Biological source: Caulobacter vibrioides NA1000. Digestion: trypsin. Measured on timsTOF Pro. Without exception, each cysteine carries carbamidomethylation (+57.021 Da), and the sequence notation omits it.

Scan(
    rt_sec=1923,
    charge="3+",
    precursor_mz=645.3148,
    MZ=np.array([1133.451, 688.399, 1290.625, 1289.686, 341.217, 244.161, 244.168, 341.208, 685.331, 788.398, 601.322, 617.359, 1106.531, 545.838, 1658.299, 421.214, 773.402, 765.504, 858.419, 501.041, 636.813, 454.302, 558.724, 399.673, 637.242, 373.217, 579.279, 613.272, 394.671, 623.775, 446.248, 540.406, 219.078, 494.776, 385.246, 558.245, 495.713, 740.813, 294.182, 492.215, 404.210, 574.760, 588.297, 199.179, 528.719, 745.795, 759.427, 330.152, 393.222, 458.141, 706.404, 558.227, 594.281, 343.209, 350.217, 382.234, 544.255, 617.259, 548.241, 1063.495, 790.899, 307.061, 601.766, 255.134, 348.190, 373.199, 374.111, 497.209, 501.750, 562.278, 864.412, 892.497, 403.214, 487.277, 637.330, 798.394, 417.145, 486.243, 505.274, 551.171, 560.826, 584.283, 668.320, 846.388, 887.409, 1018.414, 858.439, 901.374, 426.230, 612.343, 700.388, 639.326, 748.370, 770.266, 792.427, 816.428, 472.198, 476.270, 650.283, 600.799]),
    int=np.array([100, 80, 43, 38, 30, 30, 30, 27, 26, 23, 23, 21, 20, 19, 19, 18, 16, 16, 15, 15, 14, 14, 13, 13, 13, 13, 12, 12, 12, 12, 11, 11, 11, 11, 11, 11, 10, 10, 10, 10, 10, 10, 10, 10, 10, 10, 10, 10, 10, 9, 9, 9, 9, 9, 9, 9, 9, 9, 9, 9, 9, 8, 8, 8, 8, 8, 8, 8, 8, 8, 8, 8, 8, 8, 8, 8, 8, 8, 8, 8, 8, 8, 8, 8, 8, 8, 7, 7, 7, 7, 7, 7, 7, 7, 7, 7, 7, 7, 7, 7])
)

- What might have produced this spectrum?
  PVHSYTMSDDIAYIPPK
Match probability: 0.99

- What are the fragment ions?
  244.17 y2, 341.22 y3, 348.19 internal IAY, 393.22 a4, 403.21 b4-H2O, 421.21 b4, 454.30 y4, 558.23 b10-H2O^2+, 584.28 b5, 617.36 y5, 623.78 b11^2+, 650.28 b12-H2O^2+, 685.33 b6, 688.40 y6, 740.81 b13^2+, 748.37 y13-H2O^2+, 1018.41 b9, 1133.45 b10

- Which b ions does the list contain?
  b4, b5, b6, b9, b10, b11 and b13.

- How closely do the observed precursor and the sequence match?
  theoretical_mz=645.3170; error=-3.4 ppm.